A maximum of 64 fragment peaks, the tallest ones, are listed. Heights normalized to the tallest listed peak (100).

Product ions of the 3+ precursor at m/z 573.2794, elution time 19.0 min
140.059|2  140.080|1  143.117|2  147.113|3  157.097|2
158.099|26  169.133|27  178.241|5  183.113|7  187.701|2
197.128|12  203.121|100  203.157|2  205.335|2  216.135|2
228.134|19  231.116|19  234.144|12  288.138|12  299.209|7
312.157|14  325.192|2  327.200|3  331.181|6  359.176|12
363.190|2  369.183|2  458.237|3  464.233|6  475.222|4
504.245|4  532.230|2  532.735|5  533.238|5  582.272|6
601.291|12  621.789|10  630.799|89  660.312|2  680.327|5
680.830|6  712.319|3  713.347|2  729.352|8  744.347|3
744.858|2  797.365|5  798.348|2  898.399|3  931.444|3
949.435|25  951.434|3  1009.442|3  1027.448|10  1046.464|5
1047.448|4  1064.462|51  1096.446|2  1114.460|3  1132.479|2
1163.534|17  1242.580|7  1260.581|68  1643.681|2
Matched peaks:
- y1, 147.11
- internal VG, 157.10
- internal VP-28, 169.13
- internal VP, 197.13
- a2, 203.12
- y2-18, 216.14
- internal VGA, 228.13
- b2, 231.12
- y2, 234.14
- b3, 288.14
- internal PVD, 312.16
- internal VGAV, 327.20
- a4, 331.18
- b4, 359.18
- y3, 363.19
- b5, 458.24
- y4, 464.23
- y8^2, 475.22
- y9^2, 532.74
- y9^2 13C, 533.24
- y10^2, 582.27
- y5, 601.29
- y11-18^2, 621.79
- y11^2, 630.80
- y12^2, 680.33
- y12^2 13C, 680.83
- y6-17, 712.32
- y6, 729.35
- y14^2, 744.35
- y8-18, 931.44
- y8, 949.44
- y9-18, 1046.46
- y9-17, 1047.45
- y9, 1064.46
- y10, 1163.53
- y11-18, 1242.58
- y11, 1260.58
Candidate: MVGAVPVDGYQHTESK
ID confidence: near certain
Precursor mass error: +1.3 ppm; Intensity explained: 85%; Order not shown by the fragments: M1-V2, G9-Y10

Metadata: The biological material was derived from Pyropia haitanensis. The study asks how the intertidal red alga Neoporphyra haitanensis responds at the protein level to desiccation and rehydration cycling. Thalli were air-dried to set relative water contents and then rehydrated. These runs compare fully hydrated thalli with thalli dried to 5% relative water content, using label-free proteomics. Conditions of this sample: material: thalli; treatment: desiccation to 5% relative water content. Proteins were cut into peptides with trypsin. Mass spectrometer Orbitrap Fusion Lumos, fragmentation HCD.